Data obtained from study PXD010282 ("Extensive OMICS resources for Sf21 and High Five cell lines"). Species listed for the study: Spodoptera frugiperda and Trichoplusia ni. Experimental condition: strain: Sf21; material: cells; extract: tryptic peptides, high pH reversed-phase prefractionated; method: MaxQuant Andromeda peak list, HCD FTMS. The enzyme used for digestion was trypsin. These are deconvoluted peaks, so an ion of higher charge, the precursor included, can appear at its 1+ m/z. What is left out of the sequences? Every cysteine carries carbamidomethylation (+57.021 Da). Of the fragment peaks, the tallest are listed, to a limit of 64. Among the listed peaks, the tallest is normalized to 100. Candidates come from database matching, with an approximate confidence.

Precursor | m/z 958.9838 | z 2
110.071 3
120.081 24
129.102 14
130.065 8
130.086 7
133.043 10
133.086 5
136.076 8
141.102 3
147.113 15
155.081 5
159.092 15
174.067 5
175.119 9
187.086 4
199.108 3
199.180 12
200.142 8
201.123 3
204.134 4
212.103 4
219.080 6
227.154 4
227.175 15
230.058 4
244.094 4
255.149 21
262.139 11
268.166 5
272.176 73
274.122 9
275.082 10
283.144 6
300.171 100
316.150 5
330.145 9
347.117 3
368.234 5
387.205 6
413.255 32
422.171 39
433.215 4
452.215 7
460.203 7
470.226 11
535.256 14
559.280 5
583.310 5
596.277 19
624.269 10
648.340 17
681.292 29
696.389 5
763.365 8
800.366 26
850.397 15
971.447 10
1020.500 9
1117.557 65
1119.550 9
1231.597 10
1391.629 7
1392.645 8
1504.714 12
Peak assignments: 147.11 -> y1 +K; 262.14 -> y2 +D; 422.17 -> y3 +C; 535.26 -> y4 +I; 648.34 -> y5 +L; 763.37 -> y6 +D; 850.40 -> y7 +S; 1020.50 -> y9 +GL; 1117.56 -> y10 +P; 559.28 -> y10(2+); 1231.60 -> y11 +N; 1391.63 -> y12 +C; 1504.71 -> y13 +L; 300.17 -> b2 +WL; 413.26 -> b3 +L; 129.10 -> y1-H2O; 130.09 -> y1-NH3; 272.18 -> a2; 155.08 -> internal PG; 199.18 -> internal LL-CO; 201.12 -> internal LS; 212.10 -> internal NP; 227.18 -> internal LL; 268.17 -> internal PGL; 274.12 -> internal LC; 275.08 -> internal CN; 316.15 -> internal LSD; 387.21 -> internal LLC; 470.23 -> internal PGLSD; 583.31 -> internal PGLSDL; 133.04 -> C(cam) immonium; 159.09 -> W immonium
Best match: WLLLCNPGLSDLICDK
ID confidence: near certain, 99%
PTMs: only the fixed ones; Chemical formula: C85H137N21O25S2; Calculated monoisotopic mass: 1915.9536 Da; Bond coverage: 13 of 15; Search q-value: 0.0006; Residues whose order the peaks leave open: W1-L2, G8-L9